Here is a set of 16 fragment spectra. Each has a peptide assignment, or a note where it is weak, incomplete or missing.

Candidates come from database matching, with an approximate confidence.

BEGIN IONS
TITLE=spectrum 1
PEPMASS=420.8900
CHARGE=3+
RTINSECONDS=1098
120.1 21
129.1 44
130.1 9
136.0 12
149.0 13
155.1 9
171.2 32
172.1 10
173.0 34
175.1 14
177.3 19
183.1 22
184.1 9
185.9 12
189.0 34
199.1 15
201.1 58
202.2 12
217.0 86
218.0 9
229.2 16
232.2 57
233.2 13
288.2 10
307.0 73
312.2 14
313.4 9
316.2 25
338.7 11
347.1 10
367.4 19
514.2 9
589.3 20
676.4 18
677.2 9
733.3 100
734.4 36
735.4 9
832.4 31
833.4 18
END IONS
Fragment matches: 733.3 y(7), 201.1 b(2), 232.2 y(2), 734.4 y(7) iso1, 173.0 a(2), 832.4 y(8), 183.1 b(2)-H2O, 589.3 y(5), 367.4 y(7)^2, 676.4 y(6), 833.4 y(8) iso1, 175.1 y(1), 312.2 b(3)-H2O, 338.7 y(6)^2, 347.1 y(3), 677.2 y(6) iso1
Suggested sequence: LSEVVGSGK[Carbamidomethyl]DGR (0.70); or none of these (0.30)

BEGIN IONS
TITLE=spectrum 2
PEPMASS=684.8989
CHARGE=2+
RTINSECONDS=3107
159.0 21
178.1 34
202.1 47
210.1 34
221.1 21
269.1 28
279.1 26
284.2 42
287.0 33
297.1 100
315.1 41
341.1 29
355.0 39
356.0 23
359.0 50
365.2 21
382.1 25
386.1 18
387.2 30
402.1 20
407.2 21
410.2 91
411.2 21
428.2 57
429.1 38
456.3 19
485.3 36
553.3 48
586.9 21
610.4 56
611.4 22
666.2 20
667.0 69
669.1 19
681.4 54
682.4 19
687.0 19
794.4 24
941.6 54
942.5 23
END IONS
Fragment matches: 297.1 b(3)-H2O, 410.2 b(4)-H2O, 428.2 b(4), 610.4 y(6), 941.6 y(9), 681.4 y(7), 553.3 y(5), 315.1 b(3), 287.0 a(3), 794.4 y(8), 942.5 y(9) iso1, 611.4 y(6) iso1, 682.4 y(7) iso1, 456.3 y(4)
Suggested sequence: [Formyl]-QGTIFLAGPPLVK (0.85); or none of these (0.15)

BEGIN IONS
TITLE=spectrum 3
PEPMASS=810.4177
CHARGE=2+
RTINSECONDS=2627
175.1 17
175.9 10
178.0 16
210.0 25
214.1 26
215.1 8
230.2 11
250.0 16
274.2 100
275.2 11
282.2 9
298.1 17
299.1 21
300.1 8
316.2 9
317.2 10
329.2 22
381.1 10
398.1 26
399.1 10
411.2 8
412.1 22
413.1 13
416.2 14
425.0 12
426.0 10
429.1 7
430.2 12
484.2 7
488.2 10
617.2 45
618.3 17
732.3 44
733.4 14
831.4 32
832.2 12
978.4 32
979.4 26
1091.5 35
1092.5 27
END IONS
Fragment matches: 274.2 y(2), 617.2 y(5), 732.3 y(6), 1091.5 y(9), 831.4 y(7), 978.4 y(8), 1092.5 y(9) iso1, 398.1 b(4)-H2O, 214.1 b(2), 329.2 b(3), 618.3 y(5) iso1, 175.1 y(1), 733.4 y(6) iso1, 416.2 b(4) or y(7)^2, 832.2 y(7) iso1, 488.2 y(4)
Suggested sequence: VNDSILFVN[Deamidated]EVDVR (0.95)

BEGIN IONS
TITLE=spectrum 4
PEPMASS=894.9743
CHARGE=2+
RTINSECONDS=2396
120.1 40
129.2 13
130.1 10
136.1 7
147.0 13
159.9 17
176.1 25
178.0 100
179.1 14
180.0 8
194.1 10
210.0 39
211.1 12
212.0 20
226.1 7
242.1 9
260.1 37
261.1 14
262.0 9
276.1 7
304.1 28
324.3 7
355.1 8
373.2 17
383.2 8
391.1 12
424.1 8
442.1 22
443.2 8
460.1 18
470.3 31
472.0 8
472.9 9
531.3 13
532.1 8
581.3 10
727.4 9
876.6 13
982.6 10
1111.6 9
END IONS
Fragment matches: 120.1 imm F, 260.1 y(2), 470.3 y(4), 304.1 b(2), 460.1 b(4)-H2O, 373.2 y(3) or b(3)-H2O, 531.3 b(5)-H2O, 147.0 y(1), 391.1 b(3), 581.3 y(5)-H2O, 982.6 y(9), 727.4 y(6), 1111.6 y(10), 242.1 y(2)-H2O, 355.1 y(3)-H2O, 276.1 a(2)
Suggested sequence: [Formyl]-QFSSAEEAALKEPIIK (0.90)

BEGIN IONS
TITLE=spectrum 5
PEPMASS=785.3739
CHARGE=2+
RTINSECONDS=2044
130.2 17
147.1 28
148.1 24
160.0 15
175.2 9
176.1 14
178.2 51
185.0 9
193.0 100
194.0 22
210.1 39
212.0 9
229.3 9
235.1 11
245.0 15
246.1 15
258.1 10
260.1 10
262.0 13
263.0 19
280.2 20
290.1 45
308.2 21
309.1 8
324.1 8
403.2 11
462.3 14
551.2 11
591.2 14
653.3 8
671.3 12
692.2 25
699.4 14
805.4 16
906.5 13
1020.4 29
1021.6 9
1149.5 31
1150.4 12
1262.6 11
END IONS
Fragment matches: 193.0 a(1), 290.1 b(2)-H2O, 1149.5 y(10), 1020.4 y(9), 692.2 y(6), 308.2 b(2), 280.2 a(2), 805.4 y(7), 246.1 y(2), 462.3 y(4), 591.2 y(5), 906.5 y(8), 1150.4 y(10) iso1, 403.2 b(3)-H2O or y(7)^2, 1262.6 y(11), 175.2 y(1)
Suggested sequence: [Carbamidomethyl]-YSLENTLTESEAR (0.70); or none of these (0.30)

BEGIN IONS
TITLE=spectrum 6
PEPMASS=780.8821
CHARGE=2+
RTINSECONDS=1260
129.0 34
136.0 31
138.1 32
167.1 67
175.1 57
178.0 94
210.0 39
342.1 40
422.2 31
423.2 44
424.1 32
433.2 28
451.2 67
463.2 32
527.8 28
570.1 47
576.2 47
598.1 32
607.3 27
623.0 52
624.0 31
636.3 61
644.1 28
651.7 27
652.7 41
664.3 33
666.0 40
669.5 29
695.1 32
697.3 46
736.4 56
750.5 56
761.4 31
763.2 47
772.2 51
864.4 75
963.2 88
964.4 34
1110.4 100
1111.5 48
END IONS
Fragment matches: 1110.4 y(8), 963.2 y(7), 864.4 y(6), 451.2 b(4), 175.1 y(1), 736.4 y(5), 623.0 y(4), 772.2 precursor-H2O^2, 1111.5 y(8) iso1, 697.3 b(6), 652.7 y(9)^2, 598.1 b(5), 463.2 y(3), 669.5 a(6), 433.2 b(4)-H2O
Suggested sequence: KGAH[Carbamidomethyl]FVQLC[Carbamidomethyl]C[Carbamidomethyl]QR (0.70); or none of these (0.30)

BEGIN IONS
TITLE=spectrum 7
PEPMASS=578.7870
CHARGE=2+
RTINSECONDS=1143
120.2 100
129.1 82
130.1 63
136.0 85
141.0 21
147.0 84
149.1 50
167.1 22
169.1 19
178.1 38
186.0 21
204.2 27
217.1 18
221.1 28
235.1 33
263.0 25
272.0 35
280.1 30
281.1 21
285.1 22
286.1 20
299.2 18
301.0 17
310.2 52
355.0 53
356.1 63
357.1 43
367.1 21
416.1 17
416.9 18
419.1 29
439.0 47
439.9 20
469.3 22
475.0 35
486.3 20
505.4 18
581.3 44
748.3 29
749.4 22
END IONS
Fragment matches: none made
Suggested sequence: not identified

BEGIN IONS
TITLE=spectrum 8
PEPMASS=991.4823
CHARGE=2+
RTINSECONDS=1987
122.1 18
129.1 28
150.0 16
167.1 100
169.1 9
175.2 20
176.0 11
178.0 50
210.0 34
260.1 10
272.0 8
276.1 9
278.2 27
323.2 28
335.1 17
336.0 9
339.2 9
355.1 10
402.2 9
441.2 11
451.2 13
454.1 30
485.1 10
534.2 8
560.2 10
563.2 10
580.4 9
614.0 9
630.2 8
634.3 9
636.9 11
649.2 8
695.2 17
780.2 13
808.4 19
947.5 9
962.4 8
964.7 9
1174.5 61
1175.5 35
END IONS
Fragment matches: 167.1 a(1), 1174.5 y(10), 1175.5 y(10) iso1, 323.2 b(2), 175.2 y(1), 808.4 b(6), 695.2 b(5), 335.1 y(2), 451.2 b(3), 563.2 y(4) or b(4)-NH3, 580.4 b(4), 634.3 y(5)
Suggested sequence: H[Carbamidomethyl]KQEDIPISGWAVEC[Carbamidomethyl]R (0.35); or [Carbamidomethyl]-HKQEDIPISGWAVEC[Carbamidomethyl]R (0.25); or HK[Carbamidomethyl]QEDIPISGWAVEC[Carbamidomethyl]R (0.15); or none of these (0.25)
The doubt is over which residue is modified.

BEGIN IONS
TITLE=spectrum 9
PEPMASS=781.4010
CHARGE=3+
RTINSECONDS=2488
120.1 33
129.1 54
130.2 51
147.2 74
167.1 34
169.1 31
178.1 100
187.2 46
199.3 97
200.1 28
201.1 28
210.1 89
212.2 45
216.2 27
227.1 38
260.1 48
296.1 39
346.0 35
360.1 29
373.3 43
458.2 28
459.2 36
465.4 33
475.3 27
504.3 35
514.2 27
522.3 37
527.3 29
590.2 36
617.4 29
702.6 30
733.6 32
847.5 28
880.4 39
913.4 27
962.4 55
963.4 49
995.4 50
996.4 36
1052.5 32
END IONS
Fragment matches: none made
Suggested sequence: no confident match

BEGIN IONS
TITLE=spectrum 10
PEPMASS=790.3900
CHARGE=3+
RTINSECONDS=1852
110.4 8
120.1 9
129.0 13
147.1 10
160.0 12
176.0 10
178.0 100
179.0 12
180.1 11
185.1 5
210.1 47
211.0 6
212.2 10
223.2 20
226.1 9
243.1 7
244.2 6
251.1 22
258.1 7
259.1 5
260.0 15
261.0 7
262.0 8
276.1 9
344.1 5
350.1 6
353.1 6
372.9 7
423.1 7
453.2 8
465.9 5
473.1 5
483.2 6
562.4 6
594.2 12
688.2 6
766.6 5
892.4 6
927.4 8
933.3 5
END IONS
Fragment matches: 251.1 b(2), 129.0 y(1)-H2O, 594.2 b(5), 176.0 b(3)^2, 147.1 y(1), 212.2 y(3)^2, 276.1 y(2), 120.1 imm F, 258.1 y(2)-H2O, 423.1 y(3), 350.1 b(3), 933.3 b(8)
Suggested sequence: HLVDEPQNLIKQNC[Propionamide]DQFEK (0.35); or none of these (0.65)

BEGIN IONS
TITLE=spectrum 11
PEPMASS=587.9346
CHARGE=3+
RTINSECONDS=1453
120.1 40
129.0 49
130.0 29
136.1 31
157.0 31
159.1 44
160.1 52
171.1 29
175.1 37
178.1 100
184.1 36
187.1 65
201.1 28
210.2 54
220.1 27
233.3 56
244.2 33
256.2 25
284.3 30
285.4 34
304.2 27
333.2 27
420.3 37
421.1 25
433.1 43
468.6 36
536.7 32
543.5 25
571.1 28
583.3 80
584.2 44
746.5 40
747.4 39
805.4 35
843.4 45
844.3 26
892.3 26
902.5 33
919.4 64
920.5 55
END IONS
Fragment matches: 583.3 y(5), 919.4 b(7), 843.4 y(7), 433.1 b(3), 746.5 y(6), 120.1 imm F, 175.1 y(1), 420.3 y(4), 805.4 b(6), 136.1 imm Y, 333.2 y(3), 304.2 b(2), 844.3 y(7) iso1
Suggested sequence: RFEEE[Carbamidomethyl]GNPYYSSAR (0.35); or RFEE[Carbamidomethyl]EGNPYYSSAR (0.30); or none of these (0.35)
The doubt is over which residue is modified.

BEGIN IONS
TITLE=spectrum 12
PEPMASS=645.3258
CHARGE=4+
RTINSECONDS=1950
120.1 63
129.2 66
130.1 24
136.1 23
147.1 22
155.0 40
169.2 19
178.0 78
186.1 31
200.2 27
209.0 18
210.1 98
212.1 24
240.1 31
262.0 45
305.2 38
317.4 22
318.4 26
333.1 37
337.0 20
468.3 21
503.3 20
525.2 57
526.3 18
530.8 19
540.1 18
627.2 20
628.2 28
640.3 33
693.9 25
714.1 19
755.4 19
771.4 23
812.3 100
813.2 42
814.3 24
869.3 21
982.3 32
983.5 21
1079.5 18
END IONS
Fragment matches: 812.3 y(8), 120.1 imm F, 525.2 y(5), 262.0 b(2), 813.2 y(8) iso1, 305.2 y(3), 333.1 b(3), 640.3 y(6), 982.3 y(10), 693.9 b(13)^2, 136.1 imm Y, 771.4 b(7), 147.1 y(1), 468.3 y(4), 983.5 y(10) iso1, 755.4 y(7), 1079.5 y(11), 526.3 y(5) iso1
Suggested sequence: FNAK[Carbamidomethyl]PGVIDSKGDIPGLGDDGYGTK (0.45); or FNAKPGVIDSK[Carbamidomethyl]GDIPGLGDDGYGTK (0.10); or none of these (0.45)
The doubt is over which residue is modified.

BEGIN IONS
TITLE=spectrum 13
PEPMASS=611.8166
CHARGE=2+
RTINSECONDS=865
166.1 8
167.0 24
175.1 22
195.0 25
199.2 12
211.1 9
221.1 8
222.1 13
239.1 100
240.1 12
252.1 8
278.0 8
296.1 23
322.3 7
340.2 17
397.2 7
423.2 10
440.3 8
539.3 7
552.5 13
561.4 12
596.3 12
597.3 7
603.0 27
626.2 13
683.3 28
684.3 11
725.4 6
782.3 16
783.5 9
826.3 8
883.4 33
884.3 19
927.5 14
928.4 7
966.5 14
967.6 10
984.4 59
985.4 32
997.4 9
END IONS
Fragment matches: 239.1 b(2), 984.4 y(9), 883.4 y(8), 985.4 y(9) iso1, 683.3 y(6), 603.0 precursor-H2O^2, 175.1 y(1), 884.3 y(8) iso1, 340.2 b(3), 782.3 y(7), 966.5 y(9)-H2O, 222.1 b(2)-NH3, 596.3 y(5), 561.4 y(10)^2, 423.2 b(4)-H2O or y(3)-NH3, 967.6 y(9)-H2O iso1, 783.5 y(7) iso1, 211.1 a(2), 221.1 b(2)-H2O, 440.3 y(3), 826.3 a(9), 539.3 y(4), 322.3 b(3)-H2O
Suggested sequence: THTTVSGVAH[Carbamidomethyl]R (0.70); or none of these (0.30)

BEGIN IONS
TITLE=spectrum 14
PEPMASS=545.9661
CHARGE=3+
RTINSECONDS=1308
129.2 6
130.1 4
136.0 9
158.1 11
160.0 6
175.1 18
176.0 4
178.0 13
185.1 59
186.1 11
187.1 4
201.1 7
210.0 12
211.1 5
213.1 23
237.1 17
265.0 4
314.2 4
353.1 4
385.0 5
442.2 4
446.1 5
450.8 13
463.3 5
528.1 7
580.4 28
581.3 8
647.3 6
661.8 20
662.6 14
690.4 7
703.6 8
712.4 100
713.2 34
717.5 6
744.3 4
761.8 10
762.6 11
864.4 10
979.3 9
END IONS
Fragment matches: 712.4 y(12)^2, 185.1 a(2), 580.4 y(10)^2, 213.1 b(2), 661.8 y(11)^2, 175.1 y(1), 237.1 y(3)^2, 450.8 y(7)^2, 158.1 y(1)-NH3, 761.8 y(13)^2, 136.0 imm Y, 314.2 b(3), 744.3 y(6)
Suggested sequence: LVTYGSDRAEALK[Carbamidomethyl]R (0.50); or LVTYGSDRAE[Carbamidomethyl]ALKR (0.20); or none of these (0.30)
The doubt is over which residue is modified.

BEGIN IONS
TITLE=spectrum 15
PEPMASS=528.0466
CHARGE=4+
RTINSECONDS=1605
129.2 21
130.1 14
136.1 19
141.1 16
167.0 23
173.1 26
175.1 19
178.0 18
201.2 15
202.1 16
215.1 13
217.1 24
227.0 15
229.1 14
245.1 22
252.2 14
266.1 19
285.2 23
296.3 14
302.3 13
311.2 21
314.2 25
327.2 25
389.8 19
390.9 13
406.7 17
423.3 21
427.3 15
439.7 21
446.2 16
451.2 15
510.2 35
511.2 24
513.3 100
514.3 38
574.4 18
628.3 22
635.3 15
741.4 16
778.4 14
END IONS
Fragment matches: 513.3 y(4), 514.3 y(4) iso1, 628.3 y(5), 423.3 a(3), 266.1 b(2), 175.1 y(1), 389.8 b(6)^2, 574.4 y(10)^2, 741.4 y(6), 446.2 b(7)^2, 451.2 b(3), 778.4 b(6)
Suggested sequence: HQK[Carbamidomethyl]VVEIAPATHLDPQLR (0.40); or [Carbamidomethyl]-HQKVVEIAPATHLDPQLR (0.15); or H[Carbamidomethyl]QKVVEIAPATHLDPQLR (0.10); or HQKVVE[Carbamidomethyl]IAPATHLDPQLR (0.10); or none of these (0.25)
The doubt is over which residue is modified.

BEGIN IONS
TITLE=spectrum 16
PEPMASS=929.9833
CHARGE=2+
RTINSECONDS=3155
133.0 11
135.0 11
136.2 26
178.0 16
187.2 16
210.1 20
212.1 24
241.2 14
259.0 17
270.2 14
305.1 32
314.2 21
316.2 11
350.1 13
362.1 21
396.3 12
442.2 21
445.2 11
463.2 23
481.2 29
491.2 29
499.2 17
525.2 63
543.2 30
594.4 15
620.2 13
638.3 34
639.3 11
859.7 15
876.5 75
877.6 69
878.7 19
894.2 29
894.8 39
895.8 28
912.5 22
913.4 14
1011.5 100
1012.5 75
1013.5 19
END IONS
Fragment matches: 1011.5 y(11), 1012.5 y(11) iso1, 305.1 b(2), 491.2 b(4), 136.2 imm Y, 463.2 a(4), 362.1 b(3), 859.7 y(17)^2, 620.2 b(5)
Suggested sequence: [Formyl]-LYGEEEVPAGGIITGIGR (0.40); or none of these (0.60)

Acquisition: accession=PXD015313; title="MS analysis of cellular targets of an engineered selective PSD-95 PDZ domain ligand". Sample species: Rattus norvegicus. Experimental condition: strain: Sprague-Dawley; material: brain lysate pull-down; extract: streptavidin pull-down, in-gel tryptic digest. Proteins were subjected to digestion with trypsin. Run on Orbitrap Fusion Lumos, fragmented with HCD. MS2 resolution: low (0.5 m/z tolerance).